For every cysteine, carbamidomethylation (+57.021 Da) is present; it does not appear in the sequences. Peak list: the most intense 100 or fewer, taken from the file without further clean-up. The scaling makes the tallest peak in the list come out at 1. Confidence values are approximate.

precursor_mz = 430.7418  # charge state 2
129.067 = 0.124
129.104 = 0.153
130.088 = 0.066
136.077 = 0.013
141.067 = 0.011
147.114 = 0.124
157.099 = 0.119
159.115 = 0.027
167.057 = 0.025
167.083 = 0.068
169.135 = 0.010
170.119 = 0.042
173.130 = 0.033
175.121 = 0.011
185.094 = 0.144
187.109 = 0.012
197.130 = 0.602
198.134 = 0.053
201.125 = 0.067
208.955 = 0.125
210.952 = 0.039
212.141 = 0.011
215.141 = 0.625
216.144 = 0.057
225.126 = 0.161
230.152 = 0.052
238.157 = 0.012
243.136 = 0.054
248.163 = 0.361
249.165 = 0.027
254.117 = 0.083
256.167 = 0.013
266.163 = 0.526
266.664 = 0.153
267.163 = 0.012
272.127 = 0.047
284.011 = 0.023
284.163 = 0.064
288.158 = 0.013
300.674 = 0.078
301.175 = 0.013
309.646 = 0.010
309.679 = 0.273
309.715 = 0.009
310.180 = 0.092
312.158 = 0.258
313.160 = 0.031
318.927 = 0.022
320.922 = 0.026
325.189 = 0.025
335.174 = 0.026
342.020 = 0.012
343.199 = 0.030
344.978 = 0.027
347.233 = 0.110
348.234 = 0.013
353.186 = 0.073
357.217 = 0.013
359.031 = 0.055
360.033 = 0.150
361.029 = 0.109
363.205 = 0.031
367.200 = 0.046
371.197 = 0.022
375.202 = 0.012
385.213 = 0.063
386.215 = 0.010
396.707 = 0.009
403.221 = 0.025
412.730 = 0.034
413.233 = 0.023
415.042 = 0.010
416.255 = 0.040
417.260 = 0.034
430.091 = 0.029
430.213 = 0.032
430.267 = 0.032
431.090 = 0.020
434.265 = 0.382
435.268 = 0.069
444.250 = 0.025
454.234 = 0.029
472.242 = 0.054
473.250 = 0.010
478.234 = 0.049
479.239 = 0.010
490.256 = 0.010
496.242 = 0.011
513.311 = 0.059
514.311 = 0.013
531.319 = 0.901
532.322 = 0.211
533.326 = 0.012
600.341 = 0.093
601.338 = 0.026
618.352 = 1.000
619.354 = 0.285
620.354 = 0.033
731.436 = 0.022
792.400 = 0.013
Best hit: EISPSVTK
Posterior probability: 99%
PTMs: none
Precursor error: +4.6 ppm
Cleavages seen: 7 of 7
Source protein: RING1 and YY1-binding protein (RYBP, Q8N488)
What each peak is: 129.104 [y(1)-18], 130.088 [y(1)-17], 147.114 [y(1)], 157.099 [internal-SP-28], 159.115 [internal-SV-28], 167.083 [internal-SP-18], 173.130 [internal-IS-28], 185.094 [internal-SP], 187.109 [internal-SV], 201.125 [internal-IS], 215.141 [a(2)], 216.144 [a(2) iso1], 225.126 [b(2)-18], 230.152 [y(2)-18], 243.136 [b(2)], 248.163 [y(2)], 249.165 [y(2) iso1], 254.117 [internal-SPS-18], 266.163 [y(5)^2+], 266.664 [y(5)^2+ iso1], 267.163 [y(5)^2+ iso2], 272.127 [internal-SPS], 284.163 [internal-PSV], 288.158 [internal-SVT], 300.674 [y(6)-18^2+], 301.175 [y(6)-18^2+ iso1], 309.679 [y(6)^2+], 310.180 [y(6)^2+ iso1], 312.158 [b(3)-18], 313.160 [b(3)-18 iso1], 347.233 [y(3)], 348.234 [y(3) iso1], 357.217 [y(7)-18^2+], 371.197 [internal-SPSV], 385.213 [internal-ISPS], 386.215 [internal-ISPS iso1], 416.255 [y(4)-18], 434.265 [y(4)], 435.268 [y(4) iso1], 496.242 [b(5)-18], 513.311 [y(5)-18], 514.311 [y(5)-18 iso1], 531.319 [y(5)], 532.322 [y(5) iso1], 533.326 [y(5) iso2], 600.341 [y(6)-18], 618.352 [y(6)], 619.354 [y(6) iso1], 620.354 [y(6) iso2], 731.436 [y(7)]

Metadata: Sample species: Homo sapiens. The protease used was trypsin. Fragmentation type: HCD.